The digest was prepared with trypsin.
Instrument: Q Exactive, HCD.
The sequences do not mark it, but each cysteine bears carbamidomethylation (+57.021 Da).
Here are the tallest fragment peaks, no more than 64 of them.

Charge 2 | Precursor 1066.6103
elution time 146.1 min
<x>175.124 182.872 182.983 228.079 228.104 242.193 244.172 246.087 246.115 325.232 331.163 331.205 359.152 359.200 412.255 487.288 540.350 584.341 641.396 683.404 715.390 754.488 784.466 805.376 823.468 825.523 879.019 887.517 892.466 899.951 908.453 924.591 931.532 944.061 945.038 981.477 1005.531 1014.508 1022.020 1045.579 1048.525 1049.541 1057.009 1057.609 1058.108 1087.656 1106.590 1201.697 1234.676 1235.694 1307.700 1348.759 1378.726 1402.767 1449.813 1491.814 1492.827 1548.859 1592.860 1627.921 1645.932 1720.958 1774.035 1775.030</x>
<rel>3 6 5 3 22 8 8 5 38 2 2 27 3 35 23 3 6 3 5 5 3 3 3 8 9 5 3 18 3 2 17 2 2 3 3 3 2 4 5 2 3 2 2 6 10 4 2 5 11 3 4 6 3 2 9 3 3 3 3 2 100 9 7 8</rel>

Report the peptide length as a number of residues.
Its length is 20 residues.

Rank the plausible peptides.
  SSAIKPVTFNYVALTKPAPK: 99%

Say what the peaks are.
y4: 412.255
b5: 487.288
y5: 540.350
b6: 584.341
y6: 641.396
b7: 683.404
y7: 754.488
b8: 784.466
y15(2+): 823.468
y8: 825.523
y16-NH3(2+): 879.019
y16(2+): 887.517
y9: 924.591
b9: 931.532
y17(2+): 944.061
b18(2+): 945.038
b10: 1045.579
prec-H2O(2+): 1057.609
prec-NH3(2+): 1058.108
y10: 1087.656
y11: 1201.697
b12: 1307.700
y12: 1348.759
b13: 1378.726
y13: 1449.813
b14: 1491.814
b14 13C: 1492.827
y14: 1548.859
b15: 1592.860
y15-H2O: 1627.921
y15: 1645.932
b16: 1720.958
y16: 1774.035
y16 13C: 1775.030